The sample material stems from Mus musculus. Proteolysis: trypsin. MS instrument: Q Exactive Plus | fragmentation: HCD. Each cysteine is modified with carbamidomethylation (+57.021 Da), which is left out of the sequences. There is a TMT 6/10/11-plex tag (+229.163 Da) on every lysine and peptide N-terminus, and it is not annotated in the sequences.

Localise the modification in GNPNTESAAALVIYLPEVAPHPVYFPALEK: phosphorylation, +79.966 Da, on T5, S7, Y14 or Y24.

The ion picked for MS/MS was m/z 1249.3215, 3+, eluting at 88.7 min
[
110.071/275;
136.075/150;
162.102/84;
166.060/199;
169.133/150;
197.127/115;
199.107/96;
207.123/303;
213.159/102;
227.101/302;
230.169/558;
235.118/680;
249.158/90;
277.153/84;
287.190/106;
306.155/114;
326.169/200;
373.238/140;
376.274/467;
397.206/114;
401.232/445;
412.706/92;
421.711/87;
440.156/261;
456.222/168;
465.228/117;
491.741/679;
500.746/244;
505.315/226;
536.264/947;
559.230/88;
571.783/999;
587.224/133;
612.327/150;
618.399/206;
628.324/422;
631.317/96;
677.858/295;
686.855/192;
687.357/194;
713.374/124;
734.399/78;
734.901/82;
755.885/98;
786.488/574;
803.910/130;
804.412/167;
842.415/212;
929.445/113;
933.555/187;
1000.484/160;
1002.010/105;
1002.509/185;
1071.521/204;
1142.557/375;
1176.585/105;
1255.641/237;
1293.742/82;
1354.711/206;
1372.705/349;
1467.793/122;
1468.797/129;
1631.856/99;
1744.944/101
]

Y24 fits y9++ at 686.855, y11++ at 803.910 and y9 at 1372.705; the alternative, Y14, fails to. The ion evidence from b10 at 1142.557, b11 at 1255.641 and y9 at 1372.705 matches a modified Y24 and not a modification on S7. b10 at 1142.557, b11 at 1255.641 and y9 at 1372.705 will fit Y24 but will not fit T5. The modification is assigned to Y24: GNPNTESAAALVIYLPEVAPHPVY(ph)FPALEK.

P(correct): 0.99
Labelled peaks: 110.071 is H immonium, 136.075 is Y immonium, 169.133 is int. PV-CO, 197.127 is int. PV, 199.107 is int. PE-CO, 207.123 is int. PH-CO, 213.159 is int. LV, 227.101 is int. PE, 230.169 is tag ion, 235.118 is int. PH, 249.158 is int. IY-CO, 277.153 is int. IY, 287.190 is b1, 306.155 is int. APH, 326.169 is int. PEV, 373.238 is a2, 376.274 is y1, 397.206 is int. PEVA, 401.232 is b2, 440.156 is int. PVY(ph), 505.315 is y2, 587.224 is int. PVY(ph)F, 612.327 is b4, 618.399 is y3, 631.317 is int. PEVAPH, 686.855 is y9++, 687.357 is y9++ M+1, 713.374 is b5, 786.488 is y5, 803.910 is y11++, 804.412 is y11++ M+1, 842.415 is b6, 929.445 is b7, 933.555 is y6, 1000.484 is b8, 1002.010 is y15++, 1002.509 is y15++ M+1, 1071.521 is b9, 1142.557 is b10, 1176.585 is y7, 1255.641 is b11, 1354.711 is b12, 1372.705 is y9, 1467.793 is b13, 1468.797 is b13 M+1